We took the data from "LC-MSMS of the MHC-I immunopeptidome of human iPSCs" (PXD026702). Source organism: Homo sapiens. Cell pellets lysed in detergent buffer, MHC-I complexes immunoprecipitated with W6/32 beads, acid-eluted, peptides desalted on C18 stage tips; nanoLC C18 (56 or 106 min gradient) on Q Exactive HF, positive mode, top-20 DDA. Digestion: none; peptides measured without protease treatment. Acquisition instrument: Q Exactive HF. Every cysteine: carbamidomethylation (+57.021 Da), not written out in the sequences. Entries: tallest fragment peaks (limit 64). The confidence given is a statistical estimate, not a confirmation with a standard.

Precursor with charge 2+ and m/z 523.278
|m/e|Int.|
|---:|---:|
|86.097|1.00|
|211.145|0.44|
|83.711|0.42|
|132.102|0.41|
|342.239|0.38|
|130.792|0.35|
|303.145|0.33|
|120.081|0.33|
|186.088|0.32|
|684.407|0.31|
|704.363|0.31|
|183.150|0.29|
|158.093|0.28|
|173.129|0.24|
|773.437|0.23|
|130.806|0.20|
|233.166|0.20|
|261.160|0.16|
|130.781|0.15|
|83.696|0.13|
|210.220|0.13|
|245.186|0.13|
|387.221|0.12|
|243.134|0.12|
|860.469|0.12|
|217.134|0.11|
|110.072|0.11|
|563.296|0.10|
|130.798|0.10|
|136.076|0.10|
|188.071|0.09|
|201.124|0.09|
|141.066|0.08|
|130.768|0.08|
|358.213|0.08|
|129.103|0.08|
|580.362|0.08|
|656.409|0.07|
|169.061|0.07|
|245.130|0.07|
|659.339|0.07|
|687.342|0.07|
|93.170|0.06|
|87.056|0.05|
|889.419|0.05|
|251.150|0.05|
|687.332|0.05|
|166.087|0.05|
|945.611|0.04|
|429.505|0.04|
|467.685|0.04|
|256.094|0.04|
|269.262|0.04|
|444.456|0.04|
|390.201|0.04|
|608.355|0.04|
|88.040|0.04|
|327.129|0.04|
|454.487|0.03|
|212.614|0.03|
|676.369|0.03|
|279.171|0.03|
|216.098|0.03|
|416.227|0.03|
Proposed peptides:
  NASPLFLHF: 99%
Molecular formula: C51H72N12O12 | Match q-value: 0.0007 | Protein match: Tensin-3 (TNS3, Q68CZ2) | Protein's organism: Homo sapiens | Observed mass: 1044.541 Da
Identified fragments: 166.087 is y1 +F; 303.145 is y2 +H; 416.227 is y3 +L; 563.296 is y4 +F; 676.369 is y5 +L; 773.437 is y6 +P; 387.221 is y6^2; 860.469 is y7 +S; 186.088 is b2 +NA; 169.061 is b2-NH3; 256.094 is b3-NH3; 87.056 is a1; 158.093 is a2; 358.213 is internal PLF; 608.355 is internal PLFLH; 86.097 is immonium L/I; 110.072 is immonium H; 120.081 is immonium F